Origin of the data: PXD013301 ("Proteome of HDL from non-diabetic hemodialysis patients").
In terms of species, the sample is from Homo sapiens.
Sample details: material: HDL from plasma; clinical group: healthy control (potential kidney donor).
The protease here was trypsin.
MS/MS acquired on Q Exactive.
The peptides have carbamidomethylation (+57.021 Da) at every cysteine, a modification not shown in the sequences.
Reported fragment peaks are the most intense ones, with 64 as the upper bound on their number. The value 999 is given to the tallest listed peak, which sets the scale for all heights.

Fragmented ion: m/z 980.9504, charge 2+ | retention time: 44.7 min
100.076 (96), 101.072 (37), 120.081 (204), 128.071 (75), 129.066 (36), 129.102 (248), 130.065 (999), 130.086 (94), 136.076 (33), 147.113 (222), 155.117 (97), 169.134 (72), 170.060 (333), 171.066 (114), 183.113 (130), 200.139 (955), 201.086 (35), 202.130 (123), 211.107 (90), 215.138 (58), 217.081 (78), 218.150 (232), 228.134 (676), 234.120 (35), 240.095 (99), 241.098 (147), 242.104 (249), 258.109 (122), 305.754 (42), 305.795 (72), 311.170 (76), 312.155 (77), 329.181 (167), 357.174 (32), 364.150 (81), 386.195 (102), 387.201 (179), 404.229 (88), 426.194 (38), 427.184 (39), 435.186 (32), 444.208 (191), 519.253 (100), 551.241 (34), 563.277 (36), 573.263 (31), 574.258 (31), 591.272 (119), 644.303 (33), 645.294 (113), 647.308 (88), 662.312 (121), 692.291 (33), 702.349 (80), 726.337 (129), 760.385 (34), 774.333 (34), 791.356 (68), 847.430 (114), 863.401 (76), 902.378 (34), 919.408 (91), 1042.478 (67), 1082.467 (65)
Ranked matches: no reliable match
Neutral mass: 1959.886 Da